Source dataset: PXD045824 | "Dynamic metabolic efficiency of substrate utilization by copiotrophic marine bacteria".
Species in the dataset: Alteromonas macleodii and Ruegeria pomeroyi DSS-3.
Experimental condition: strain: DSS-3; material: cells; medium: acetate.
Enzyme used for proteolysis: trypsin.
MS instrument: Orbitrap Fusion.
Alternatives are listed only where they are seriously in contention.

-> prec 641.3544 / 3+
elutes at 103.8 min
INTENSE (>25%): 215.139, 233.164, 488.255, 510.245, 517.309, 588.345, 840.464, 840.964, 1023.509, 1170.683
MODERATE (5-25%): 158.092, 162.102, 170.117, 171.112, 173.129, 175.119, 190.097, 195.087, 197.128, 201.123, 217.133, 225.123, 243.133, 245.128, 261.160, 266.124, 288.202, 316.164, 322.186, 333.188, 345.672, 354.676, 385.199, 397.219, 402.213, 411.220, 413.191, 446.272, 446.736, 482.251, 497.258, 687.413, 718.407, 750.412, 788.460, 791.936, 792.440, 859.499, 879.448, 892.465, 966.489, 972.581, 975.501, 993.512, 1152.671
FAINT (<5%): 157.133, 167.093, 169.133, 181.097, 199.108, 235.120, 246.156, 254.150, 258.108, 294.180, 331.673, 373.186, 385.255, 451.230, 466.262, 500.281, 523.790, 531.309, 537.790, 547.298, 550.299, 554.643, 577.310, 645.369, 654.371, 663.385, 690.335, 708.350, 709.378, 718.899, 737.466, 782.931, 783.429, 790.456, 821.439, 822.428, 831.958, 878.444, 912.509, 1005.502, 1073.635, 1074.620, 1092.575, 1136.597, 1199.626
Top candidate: EIPFAGHPTIATVAALSAR [99%]
Modified residues: none
Formula: C87H140N24O25
Monoisotopic mass: 1921.0421 Da
Cleavages seen: 16 of 18
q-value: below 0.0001
Protein: Phenazine biosynthesis protein, PhzF family (SPO0897, Q5LV05)
Position in protein: 69-87
Species: Ruegeria pomeroyi
Measured neutral mass: 1921.041 Da
Stretches of unproven order: E1-I2, A5-G6
Peak identities: 158.092 [y1-NH3], 167.093 [int GH-CO], 171.112 [int VA], 173.129 [int TV-CO], 175.119 [y1], 181.097 [int PT-H2O], 195.087 [int GH], 199.108 [int PT], 201.123 [int TV], 215.139 [a2], 217.133 [int PF-CO], 225.123 [b2-H2O], 235.120 [int HP], 243.133 [b2], 245.128 [int PF], 246.156 [y2], 266.124 [int AGH], 316.164 [y3-NH3], 333.188 [y3], 373.186 [int PFAG], 413.191 [int FAGH], 446.272 [y4], 500.281 [y5-NH3], 510.245 [int PFAGH], 517.309 [y5], 588.345 [y6], 645.369 [y13-H2O++], 654.371 [y13++], 687.413 [y7], 718.407 [y15++], 782.931 [y16-H2O++], 783.429 [y16-NH3++], 788.460 [y8], 791.936 [y16++], 792.440 [y16++ isotope], 831.958 [y17-NH3++], 840.464 [y17++], 840.964 [y17++ isotope], 859.499 [y9], 972.581 [y10], 1073.635 [y11], 1152.671 [y12-H2O], 1170.683 [y12]